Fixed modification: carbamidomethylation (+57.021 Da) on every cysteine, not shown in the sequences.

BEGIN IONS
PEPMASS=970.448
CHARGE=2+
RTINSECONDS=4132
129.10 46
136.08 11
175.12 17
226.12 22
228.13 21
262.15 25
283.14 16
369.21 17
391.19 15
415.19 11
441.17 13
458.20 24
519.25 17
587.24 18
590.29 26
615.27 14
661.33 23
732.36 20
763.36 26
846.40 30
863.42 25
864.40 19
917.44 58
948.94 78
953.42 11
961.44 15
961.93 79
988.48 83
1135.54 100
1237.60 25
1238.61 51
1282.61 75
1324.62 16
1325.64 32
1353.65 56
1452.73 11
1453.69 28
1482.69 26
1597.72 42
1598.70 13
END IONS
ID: [+43.0058]-GNKDEAFFAANAAAQESR [0.85]
Elemental formula: C81H122N26O30; Calculated monoisotopic mass: 1938.8820 Da; Share of listed intensity explained: 63%; Order taken from the database: G1-N2
Peak labels:
- y1, 175.12
- y2, 262.15
- y3, 391.19
- b4-NH3, 441.17
- b4, 458.20
- y4, 519.25
- b5, 587.24
- y5, 590.29
- y6, 661.33
- y7, 732.36
- y8, 846.40
- y16++, 863.42
- y9, 917.44
- precursor-H2O++, 961.44
- precursor-NH3++, 961.93
- y10, 988.48
- y11, 1135.54
- y12, 1282.61
- y13, 1353.65
- y14, 1482.69
- y15, 1597.72

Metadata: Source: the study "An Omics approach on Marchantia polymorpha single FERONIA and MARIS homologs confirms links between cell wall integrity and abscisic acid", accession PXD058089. The sample analysed here came from Marchantia polymorpha. Experimental condition: run type: fraction series; material: thallus with rhizoids; pooled conditions: Tak-1, Tak-2, Mpfer-1, Mpmri-1; extract: strong cation exchange fractionation; fraction: SCX fraction 5. Proteins were proteolysed with trypsin. Instrument used: Q Exactive Plus. Fragmentation used: HCD.